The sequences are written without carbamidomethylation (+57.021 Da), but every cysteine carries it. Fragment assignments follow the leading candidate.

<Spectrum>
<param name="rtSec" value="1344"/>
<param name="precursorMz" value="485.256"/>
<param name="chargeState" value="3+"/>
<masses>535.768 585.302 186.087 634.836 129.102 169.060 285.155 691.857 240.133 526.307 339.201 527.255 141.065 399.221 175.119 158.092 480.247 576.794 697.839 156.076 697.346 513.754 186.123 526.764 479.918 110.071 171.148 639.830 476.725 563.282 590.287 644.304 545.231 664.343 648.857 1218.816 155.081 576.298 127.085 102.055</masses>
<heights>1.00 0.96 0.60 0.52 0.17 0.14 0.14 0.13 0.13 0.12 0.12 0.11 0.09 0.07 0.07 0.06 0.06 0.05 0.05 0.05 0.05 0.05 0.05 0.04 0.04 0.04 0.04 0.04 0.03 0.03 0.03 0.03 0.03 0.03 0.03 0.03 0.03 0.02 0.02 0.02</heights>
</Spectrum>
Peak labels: Imm-H (110.071); a2 (158.092); b2-NH3 (169.060); y1 (175.119); b2 (186.087); y3-H2O++ (186.123); b3 (285.155); y6++ (399.221); y4 (526.307); y9-H2O++ (526.764); y9-NH3++ (527.255); y9++ (535.768); y10-H2O++ (576.298); y10-NH3++ (576.794); y10++ (585.302); y11++ (634.836); y12++ (691.857)
What it could be: {"ANVVTGDRDHLTR": "firm, 99%"}
Mods: none | Monoisotopic mass: 1452.7433 Da | Cleavages seen: 7 of 12 | Protein: Aldehyde dehydrogenase family 16 member A1 (ALDH16A1, Q8IZ83) | Residues: 719-731 | Observed mass: 1452.746 Da | Order taken from the database: T5-D7, R8-D9, H10-T12

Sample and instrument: The sample was taken from Homo sapiens. Spectra were acquired by HCD fragmentation.